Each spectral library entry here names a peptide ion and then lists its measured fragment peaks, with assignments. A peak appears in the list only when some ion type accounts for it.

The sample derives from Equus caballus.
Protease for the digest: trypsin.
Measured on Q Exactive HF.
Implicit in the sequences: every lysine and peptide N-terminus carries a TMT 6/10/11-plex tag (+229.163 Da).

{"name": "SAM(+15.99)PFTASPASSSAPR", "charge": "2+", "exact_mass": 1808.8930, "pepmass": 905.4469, "mz": [112.087,158.093,175.119,230.170,255.145,256.129,272.172,289.207,317.202,326.182,343.209,360.244,370.229,388.239,430.241,471.276,535.274,604.305,715.398,755.367,772.393,816.446,859.427,873.454,887.482,930.464,974.514,1031.511,1038.511,1178.583,1275.633,1358.671,1403.694,1429.706], "I": [2,2,4,26,17,3,7,14,20,3,4,13,3,32,3,29,14,3,5,2,14,5,8,100,7,14,10,10,4,5,42,10,4,7], "assignment": ["Imm-R-NH3","y1-NH3","y1","intact tag","y2-NH3","int(ASP)","y2","a1","b1","y3-NH3","y3","a2","b2-H2O","b2","y4","b3-CH4SO","b3","y6","b5-CH4SO","y8-NH3","y8","b6-CH4SO","y9","p-CH4SO^2+","b7-CH4SO","y10","b8-CH4SO","y11","b8","y12","y13","y14-CH4SO","b13-CH4SO","y15-CH4SO"]}
Confidence: near certain

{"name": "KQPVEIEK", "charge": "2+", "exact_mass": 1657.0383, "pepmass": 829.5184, "mz": [230.170,326.171,376.275,505.317,520.828,559.433,587.427,618.401,641.891,687.491,715.486,747.444,820.523,821.018,846.511,883.611,911.607,943.565,1012.655,1040.650,1053.615,1054.599,1071.623,1153.734,1254.779,1282.775], "I": [100,2,45,19,9,13,53,20,6,18,50,10,6,9,5,7,12,54,3,26,5,11,12,12,3,13], "assignment": ["intact tag","int(PVE)","y1","y2","b5^2+","a1","b1","y3","b7^2+","a2","b2","y4","p-H2O^2+","p-NH3^2+","y5","a4","b4","y6","a5","b5","y7-H2O","y7-NH3","y7","b6","a7","b7"]}
Confidence: near certain